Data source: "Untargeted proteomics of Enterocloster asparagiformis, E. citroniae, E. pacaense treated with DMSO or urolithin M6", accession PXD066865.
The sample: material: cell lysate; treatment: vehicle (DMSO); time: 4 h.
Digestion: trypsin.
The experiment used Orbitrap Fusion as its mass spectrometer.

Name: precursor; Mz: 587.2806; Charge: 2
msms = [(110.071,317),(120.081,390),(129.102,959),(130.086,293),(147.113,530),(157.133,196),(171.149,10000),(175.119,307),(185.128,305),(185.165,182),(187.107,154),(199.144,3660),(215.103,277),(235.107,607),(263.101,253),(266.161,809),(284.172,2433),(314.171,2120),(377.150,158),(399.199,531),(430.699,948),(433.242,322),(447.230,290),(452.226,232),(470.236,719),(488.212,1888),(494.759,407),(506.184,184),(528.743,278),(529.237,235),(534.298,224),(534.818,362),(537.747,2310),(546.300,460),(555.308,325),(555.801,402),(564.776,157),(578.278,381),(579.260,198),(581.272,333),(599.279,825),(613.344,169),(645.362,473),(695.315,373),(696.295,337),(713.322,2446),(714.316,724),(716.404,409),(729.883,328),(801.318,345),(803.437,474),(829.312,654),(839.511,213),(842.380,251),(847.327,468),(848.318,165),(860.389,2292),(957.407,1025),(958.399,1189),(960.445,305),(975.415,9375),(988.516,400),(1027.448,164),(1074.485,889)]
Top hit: VVDFNEADHK
How sure: almost certain
PTMs: none
Bond coverage: 9 of 9
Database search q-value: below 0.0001
Precursor neutral mass: 1172.547 Da
Stretches of unproven order: none
Explained peaks: {"imm(H)": 110.071, "imm(F)": 120.081, "y1-H2O": 129.102, "y1-NH3": 130.086, "y1": 147.113, "a2": 171.149, "internal VD-CO": 187.107, "b2": 199.144, "internal VD": 215.103, "internal DF-CO": 235.107, "internal DF": 263.101, "y2-H2O": 266.161, "y2": 284.172, "b3": 314.171, "y3": 399.199, "y7++": 430.699, "y4-H2O": 452.226, "y4": 470.236, "y8++": 488.212, "internal DFNE": 506.184, "y9-H2O++": 528.743, "y9-NH3++": 529.237, "y9++": 537.747, "precursor-H2O++": 578.278, "y5-H2O": 581.272, "y5": 599.279, "y6-H2O": 695.315, "y6-NH3": 696.295, "y6": 713.322, "y7-H2O": 842.380, "y7": 860.389, "y8-H2O": 957.407, "y8-NH3": 958.399, "y8": 975.415, "b9": 1027.448, "y9": 1074.485}